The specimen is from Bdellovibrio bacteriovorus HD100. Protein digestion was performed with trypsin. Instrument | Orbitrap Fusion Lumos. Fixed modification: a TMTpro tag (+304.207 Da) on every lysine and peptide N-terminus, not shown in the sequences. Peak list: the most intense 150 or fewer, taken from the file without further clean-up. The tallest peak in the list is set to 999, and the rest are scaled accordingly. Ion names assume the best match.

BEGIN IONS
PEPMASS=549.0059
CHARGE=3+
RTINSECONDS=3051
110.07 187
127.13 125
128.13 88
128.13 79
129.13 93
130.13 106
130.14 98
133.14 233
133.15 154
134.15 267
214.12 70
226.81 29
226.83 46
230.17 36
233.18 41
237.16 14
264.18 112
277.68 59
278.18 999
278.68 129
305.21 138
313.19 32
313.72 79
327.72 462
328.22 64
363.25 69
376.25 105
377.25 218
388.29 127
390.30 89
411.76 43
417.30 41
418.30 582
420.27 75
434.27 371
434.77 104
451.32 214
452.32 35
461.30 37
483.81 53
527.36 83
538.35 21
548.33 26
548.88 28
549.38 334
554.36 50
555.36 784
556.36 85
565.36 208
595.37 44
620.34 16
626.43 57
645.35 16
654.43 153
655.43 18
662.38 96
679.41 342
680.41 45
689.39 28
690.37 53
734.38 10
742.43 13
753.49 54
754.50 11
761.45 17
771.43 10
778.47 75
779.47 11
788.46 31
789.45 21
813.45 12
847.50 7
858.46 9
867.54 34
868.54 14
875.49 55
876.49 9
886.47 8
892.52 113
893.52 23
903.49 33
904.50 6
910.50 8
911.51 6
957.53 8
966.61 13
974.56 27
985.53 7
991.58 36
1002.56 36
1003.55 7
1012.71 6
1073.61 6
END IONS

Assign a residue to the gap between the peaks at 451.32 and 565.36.
The peaks are 114.04 apart, matching asparagine (N) with residue mass 114.04.

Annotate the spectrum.
imm(H): 110.07
tag reporter: 127.13
tag reporter: 128.13
tag reporter: 128.13
tag reporter: 129.13
tag reporter: 130.13
tag reporter: 130.14
tag reporter: 133.14
tag reporter: 133.15
tag reporter: 134.15
internal-VN: 214.12
b2^2+: 278.18
b2^2+ 13C: 278.68
tag ion: 305.21
internal-VVN: 313.19
b3^2+: 327.72
b3^2+ 13C: 328.22
b4^2+: 377.25
a1: 390.30
b1: 418.30
b5^2+: 434.27
b5^2+ 13C: 434.77
y1: 451.32
y1 13C: 452.32
b6^2+: 483.81
a2: 527.36
b2: 555.36
b2 13C: 556.36
y2: 565.36
a3: 626.43
b3: 654.43
b3 13C: 655.43
y3-17: 662.38
y3: 679.41
y3 13C: 680.41
b4: 753.49
b4 13C: 754.50
y4-17: 761.45
y4: 778.47
y4 13C: 779.47
b5: 867.54
b5 13C: 868.54
y5-17: 875.49
y5-17 13C: 876.49
y5: 892.52
y5 13C: 893.52
b6: 966.61
y6-17: 974.56
y6: 991.58

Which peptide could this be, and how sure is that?
IHVVNVNNK
Posterior probability: 99%

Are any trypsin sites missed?
Missed cleavages: none.